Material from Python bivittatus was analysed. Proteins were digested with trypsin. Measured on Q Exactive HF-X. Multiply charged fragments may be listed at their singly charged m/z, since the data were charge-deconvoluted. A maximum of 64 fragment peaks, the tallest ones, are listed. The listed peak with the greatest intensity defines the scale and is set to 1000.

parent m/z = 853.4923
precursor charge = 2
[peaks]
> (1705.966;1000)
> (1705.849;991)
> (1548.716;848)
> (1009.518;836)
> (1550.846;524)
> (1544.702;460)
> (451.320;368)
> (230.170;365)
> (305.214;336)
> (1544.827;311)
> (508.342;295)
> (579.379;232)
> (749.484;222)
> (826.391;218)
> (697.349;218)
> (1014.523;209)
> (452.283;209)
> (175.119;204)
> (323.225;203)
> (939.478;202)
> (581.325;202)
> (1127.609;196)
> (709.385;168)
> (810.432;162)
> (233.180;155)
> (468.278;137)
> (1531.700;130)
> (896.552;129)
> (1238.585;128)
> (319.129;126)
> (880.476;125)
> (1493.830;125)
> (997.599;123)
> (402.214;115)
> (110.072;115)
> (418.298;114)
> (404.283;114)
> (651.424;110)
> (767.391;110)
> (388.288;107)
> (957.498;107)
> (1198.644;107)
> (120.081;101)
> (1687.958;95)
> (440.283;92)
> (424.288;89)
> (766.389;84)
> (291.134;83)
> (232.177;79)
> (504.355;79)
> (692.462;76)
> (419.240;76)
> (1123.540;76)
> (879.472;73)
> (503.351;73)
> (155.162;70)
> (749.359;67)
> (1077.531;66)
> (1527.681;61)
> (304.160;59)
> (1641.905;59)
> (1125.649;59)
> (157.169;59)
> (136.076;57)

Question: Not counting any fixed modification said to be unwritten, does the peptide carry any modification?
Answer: Yes. Modification(s): a TMTpro tag on the N-terminus and a TMTpro tag on K10.

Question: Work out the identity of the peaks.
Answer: p at 1705.966; y1 at 451.320; tag ion at 305.214; y2 at 508.342; y3 at 579.379; y5 at 749.484; b6 at 1014.523; b1 at 452.283; b2 at 581.325; b7 at 1127.609; b3 at 709.385; b4 at 810.432; y6 at 896.552; y7 at 997.599; b5 at 957.498; b8 at 1198.644; immonium F at 120.081; a1 at 424.288; y4 at 692.462; y8 at 1125.649

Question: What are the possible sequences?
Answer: [+304.2071]-FEQTFGLAGK[+304.2071] [99%]